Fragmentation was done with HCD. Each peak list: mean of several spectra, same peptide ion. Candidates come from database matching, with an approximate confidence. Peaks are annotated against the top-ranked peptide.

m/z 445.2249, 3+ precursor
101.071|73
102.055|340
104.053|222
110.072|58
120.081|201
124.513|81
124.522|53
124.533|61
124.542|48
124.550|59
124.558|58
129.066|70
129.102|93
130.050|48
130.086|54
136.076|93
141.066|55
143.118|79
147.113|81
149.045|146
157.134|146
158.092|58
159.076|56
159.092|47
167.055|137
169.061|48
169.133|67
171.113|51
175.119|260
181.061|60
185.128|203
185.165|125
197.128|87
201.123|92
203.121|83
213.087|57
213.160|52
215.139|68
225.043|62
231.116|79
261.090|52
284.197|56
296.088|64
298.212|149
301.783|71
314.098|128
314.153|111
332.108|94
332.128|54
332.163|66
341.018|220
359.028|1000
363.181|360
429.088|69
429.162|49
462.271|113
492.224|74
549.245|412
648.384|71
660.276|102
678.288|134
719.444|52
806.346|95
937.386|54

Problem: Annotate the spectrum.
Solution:
ion	m/z
y(1) +R	175.119
y(3) +GM	363.181
y(4) +E	492.224
y(5) +G	549.245
y(6) +E	678.288
y(8) +GA	806.346
y(9) +M	937.386
b(2) +LA	185.128
b(3) +L	298.212
y(1)-NH3	158.092
y(6)-H2O	660.276
a(2)	157.134
int. ALV	284.197
immonium E	102.055
immonium M	104.053

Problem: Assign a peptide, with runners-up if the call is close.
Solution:
  LALVMGAEGEGMR (0.99)